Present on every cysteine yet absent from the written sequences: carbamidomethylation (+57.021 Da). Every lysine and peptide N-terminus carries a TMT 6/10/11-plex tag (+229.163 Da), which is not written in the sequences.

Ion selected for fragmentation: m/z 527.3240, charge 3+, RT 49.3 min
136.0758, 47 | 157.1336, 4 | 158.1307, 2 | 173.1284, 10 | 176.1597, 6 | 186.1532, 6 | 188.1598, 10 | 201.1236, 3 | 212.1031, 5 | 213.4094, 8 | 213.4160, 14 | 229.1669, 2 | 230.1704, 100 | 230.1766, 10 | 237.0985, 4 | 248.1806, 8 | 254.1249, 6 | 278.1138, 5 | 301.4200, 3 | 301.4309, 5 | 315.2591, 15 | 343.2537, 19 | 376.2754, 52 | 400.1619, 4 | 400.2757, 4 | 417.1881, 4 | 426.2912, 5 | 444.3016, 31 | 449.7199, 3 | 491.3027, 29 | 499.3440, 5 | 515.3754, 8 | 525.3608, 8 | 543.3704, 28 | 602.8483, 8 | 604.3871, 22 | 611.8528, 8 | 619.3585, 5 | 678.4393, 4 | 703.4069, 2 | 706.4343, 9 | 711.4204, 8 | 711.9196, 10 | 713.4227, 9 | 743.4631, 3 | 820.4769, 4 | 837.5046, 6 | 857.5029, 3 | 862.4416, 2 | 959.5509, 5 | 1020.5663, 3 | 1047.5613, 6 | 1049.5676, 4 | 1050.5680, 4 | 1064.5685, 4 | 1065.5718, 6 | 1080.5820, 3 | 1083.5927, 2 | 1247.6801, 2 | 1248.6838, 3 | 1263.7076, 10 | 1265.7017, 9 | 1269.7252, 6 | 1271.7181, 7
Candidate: ITVYNRLDK [99%]
Modified residues: only the fixed ones
Calculated mass: 1578.9499 Da
Error: +0.2 ppm
Protein: Glutamyl aminopeptidase (Enpep, P16406)
Precursor neutral mass: 1578.950 Da
Residues the ladder does not order: none
Peak identities: 136.08 = imm(Y) | 173.13 = internal-TV-CO | 201.12 = internal-TV | 230.17 = whole tag | 278.11 = internal-YN | 315.26 = a1 | 343.25 = b1 | 376.28 = y1 | 426.29 = b2-H2O | 444.30 = b2 | 491.30 = y2 | 515.38 = a3 | 525.36 = b3-H2O | 543.37 = b3 | 602.85 = b8 2+ | 604.39 = y3 | 619.36 = y8 2+ | 678.44 = a4 | 706.43 = b4 | 743.46 = y4-NH3 | 820.48 = b5 | 857.50 = y5-NH3 | 959.55 = b6-NH3 | 1020.57 = y6-NH3

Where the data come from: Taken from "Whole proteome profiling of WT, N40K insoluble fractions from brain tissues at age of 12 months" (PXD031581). The sample analysed here came from Mus musculus. Sample conditions: run type: fraction series; material: hippocampus; time: 12 months of age; extract: RIPA-insoluble fraction (8 M urea, 2% SDS); tmt mix: wild type and N40K transgenic; fraction: 25. Proteolysis was carried out with trypsin. Peptides were fragmented with HCD and the spectra were recorded on Q Exactive HF.